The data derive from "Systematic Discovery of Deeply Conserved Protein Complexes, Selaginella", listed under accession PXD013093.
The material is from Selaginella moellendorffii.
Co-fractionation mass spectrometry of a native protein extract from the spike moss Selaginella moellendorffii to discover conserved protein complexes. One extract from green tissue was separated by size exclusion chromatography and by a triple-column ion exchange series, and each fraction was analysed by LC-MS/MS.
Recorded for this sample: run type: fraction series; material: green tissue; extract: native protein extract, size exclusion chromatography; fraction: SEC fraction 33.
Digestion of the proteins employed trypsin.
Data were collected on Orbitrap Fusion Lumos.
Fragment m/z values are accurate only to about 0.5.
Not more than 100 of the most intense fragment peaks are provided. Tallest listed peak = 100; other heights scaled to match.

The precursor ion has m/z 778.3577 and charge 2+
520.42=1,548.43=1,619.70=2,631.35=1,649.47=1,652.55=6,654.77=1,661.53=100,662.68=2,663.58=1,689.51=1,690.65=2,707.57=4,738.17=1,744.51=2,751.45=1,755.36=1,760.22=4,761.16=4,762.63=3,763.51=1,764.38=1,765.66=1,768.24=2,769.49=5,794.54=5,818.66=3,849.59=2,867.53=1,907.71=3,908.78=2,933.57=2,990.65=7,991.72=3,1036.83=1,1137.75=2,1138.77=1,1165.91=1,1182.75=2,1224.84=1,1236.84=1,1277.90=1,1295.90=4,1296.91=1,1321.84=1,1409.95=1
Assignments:
661.53,y12^2
990.65,y9
652.55,y12-H2O^2
769.49,precursor-H2O^2
991.72,y9 isotope
818.66,y7
933.57,y8
Candidate peptides: {"SFPSFGN[Deamidated]EGSLEQR": "likely", "SFPSFGNEGSLEER": "long shot"}